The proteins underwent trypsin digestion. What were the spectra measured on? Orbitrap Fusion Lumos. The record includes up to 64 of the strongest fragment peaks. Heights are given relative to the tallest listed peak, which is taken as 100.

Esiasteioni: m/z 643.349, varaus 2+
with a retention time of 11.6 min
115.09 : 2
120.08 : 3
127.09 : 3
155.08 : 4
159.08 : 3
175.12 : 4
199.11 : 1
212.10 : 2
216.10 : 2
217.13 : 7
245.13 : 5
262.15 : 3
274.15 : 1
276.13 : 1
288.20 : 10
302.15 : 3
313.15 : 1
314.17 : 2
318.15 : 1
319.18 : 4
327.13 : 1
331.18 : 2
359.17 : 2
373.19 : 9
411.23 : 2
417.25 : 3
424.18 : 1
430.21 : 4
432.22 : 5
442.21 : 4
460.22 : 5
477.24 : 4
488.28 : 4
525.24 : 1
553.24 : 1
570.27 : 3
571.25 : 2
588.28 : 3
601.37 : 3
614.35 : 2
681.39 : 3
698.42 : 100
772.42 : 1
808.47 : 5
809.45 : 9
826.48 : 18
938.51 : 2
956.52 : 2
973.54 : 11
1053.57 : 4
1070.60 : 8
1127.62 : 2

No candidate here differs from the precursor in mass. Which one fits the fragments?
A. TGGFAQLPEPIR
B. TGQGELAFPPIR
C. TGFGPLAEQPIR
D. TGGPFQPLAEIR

Pick D, TGGPFQPLAEIR.

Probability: 0.99
Fragment ions: 698.42 y6, 826.48 y7, 973.54 y8, 288.20 y2, 373.19 internal-PFQ, 809.45 y7-NH3, 1070.60 y9, 217.13 internal-PF-CO, 808.47 y7-H2O, 245.13 internal-PF, 460.22 b5, 432.22 a5, 155.08 internal-GP, 488.28 y4, 442.21 b5-H2O, 1053.57 y9-NH3, 430.21 internal-GPFQ, 175.12 y1, 127.09 internal-GP-CO, 120.08 Imm-F, 681.39 y6-NH3, 570.27 b6-H2O, 159.08 b2, 601.37 y5, 588.28 b6, 302.15 internal-GPF, 417.25 y3, 956.52 y8-NH3, 216.10 b3, 571.25 b6-NH3, 1127.62 y10, 212.10 internal-GGP, 411.23 internal-PLAE, 359.17 internal-GGPF, 314.17 internal-LAE, 276.13 internal-FQ, 313.15 b4